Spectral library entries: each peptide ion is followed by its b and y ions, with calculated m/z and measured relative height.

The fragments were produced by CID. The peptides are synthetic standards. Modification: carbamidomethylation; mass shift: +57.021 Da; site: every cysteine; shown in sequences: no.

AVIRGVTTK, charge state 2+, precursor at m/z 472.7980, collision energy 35
147.113	28	y1
171.113	12	b2
248.160	37	y2
249.163	4	b5++
253.153	3	y5++
298.698	1	b6++
331.203	6	y6++
349.208	35	y3
349.221	35	b7++
387.745	42	y7++
399.745	4	b8++
437.279	23	y8++
440.298	25	b4
448.277	3	y4
497.319	8	b5
505.298	23	y5
596.388	72	b6
661.399	15	y6
697.436	80	b7
774.483	41	y7
798.483	100	b8
873.552	1	y8

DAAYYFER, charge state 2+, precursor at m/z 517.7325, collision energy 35
175.119	3	y1
187.071	27	b2
258.108	41	b3
304.162	7	y2
307.650	1	y4++
389.182	3	y5++
421.172	40	b4
424.701	19	y6++
451.230	34	y3
460.219	3	y7++
584.235	19	b5
614.293	100	y4
731.304	4	b6
777.357	82	y5
848.394	52	y6
860.346	5	b7
919.431	1	y7

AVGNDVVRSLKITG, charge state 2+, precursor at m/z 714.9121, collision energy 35
228.134	1	b3
290.171	1	y3
342.177	1	b4
387.745	1	y7++
406.225	1	b8++
418.266	4	y4
437.279	1	y8++
449.741	1	b9++
457.204	3	b5
486.814	1	y9++
506.283	1	b10++
531.350	1	y5
544.327	1	y10++
556.273	2	b6
570.330	12	b11++
601.349	2	y11++
618.382	32	y6
626.872	100	b12++
629.859	8	y12++
655.341	4	b7
677.396	30	b13++
679.394	4	y13++
774.483	4	y7
811.442	4	b8
873.552	5	y8
898.474	3	b9
972.620	5	y9
1011.558	29	b10
1087.647	2	y10
1139.653	11	b11
1201.690	1	y11
1252.737	1	b12
1258.711	2	y12
1357.780	1	y13

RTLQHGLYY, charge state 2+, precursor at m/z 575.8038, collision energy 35
182.081	1	y1
250.153	1	b4++
258.156	1	b2
318.682	6	b5++
345.145	22	y2
347.193	40	b6++
371.240	2	b3
390.687	1	y6++
403.735	76	b7++
447.229	1	y7++
458.229	1	y3
485.267	100	b8++
499.299	16	b4
515.250	1	y4
636.358	19	b5
652.309	9	y5
693.379	6	b6
780.367	1	y6
806.463	34	b7
893.452	1	y7
969.526	2	b8
994.499	1	y8

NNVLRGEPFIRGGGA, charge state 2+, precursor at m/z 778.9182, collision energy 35
229.093	6	b2
261.119	3	y4
328.162	31	b3
339.190	1	y7++
387.716	1	y8++
392.209	1	b7++
417.220	15	y5
441.246	8	b4
452.238	1	y9++
514.270	29	b9++
530.305	10	y6
558.799	6	y11++
570.812	7	b10++
597.347	38	b5
615.341	11	y12++
648.862	93	b11++
654.368	18	b6
664.875	11	y13++
677.373	13	y7
705.884	9	b13++
721.897	11	y14++
734.394	55	b14++
774.426	41	y8
783.411	48	b7
880.464	4	b8
903.468	11	y9
960.490	100	y10
1027.532	31	b9
1116.591	3	y11
1140.616	34	b10
1229.675	1	y12
1296.717	1	b11
1328.743	1	y13
1353.739	1	b12
1410.760	1	b13

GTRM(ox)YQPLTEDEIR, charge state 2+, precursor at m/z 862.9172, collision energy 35
288.203	83	y2
315.178	10	b3
417.246	100	y3
425.697	1	b7++
438.227	1	y7++
462.213	4	b4
482.239	3	b8++
532.273	46	y4
550.783	2	y9++
597.285	4	b10++
625.276	6	b5
632.314	4	y10++
661.315	14	y5
705.832	2	y11++
719.319	5	b12++
753.335	30	b6
762.363	16	y6
775.861	11	b13++
783.883	9	y12++
875.447	3	y7
963.472	8	b8
972.500	74	y8
1064.519	6	b9
1100.558	12	y9
1193.562	24	b10
1263.622	16	y10
1308.589	70	b11
1410.657	9	y11
1437.631	55	b12
1550.716	17	b13

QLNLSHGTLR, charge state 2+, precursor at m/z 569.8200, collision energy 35
175.119	12	y1
242.150	22	b2
288.203	14	y2
292.169	3	y5++
335.685	9	y6++
347.188	3	b6++
356.193	15	b3
389.251	19	y3
426.222	8	b8++
446.272	79	y4
449.249	54	y8++
469.277	28	b4
482.764	7	b9++
505.791	39	y9++
556.309	26	b5
583.331	68	y5
670.363	94	y6
693.368	31	b6
750.389	9	b7
783.447	29	y7
851.437	13	b8
897.490	100	y8
964.521	21	b9
1010.574	3	y9